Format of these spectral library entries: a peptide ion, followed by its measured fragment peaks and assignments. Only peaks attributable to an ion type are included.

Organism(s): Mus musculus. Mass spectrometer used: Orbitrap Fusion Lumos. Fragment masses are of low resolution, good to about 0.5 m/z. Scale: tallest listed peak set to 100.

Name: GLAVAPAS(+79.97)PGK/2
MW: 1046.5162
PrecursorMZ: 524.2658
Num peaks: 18
129.1 53 y(1)-H2O+
143.1 100 a(2)+
147.1 52 y(1)+
171.1 77 b(2)+
187.1 18 y(2)-NH3+
214.1 29 a(3)+
242.2 75 b(3)+
283.2 21 y(3)-H2O+
301.2 31 y(3)+
313.2 30 a(4)+
318.8 30 y(6)++
341.3 23 b(4)+
370.2 34 y(4)-H3PO4+
538.4 61 y(6)-H3PO4+
609.4 40 y(7)-H3PO4+
636.2 33 y(6)+
707.4 34 y(7)+
806.4 18 y(8)+
Conf.: 0.98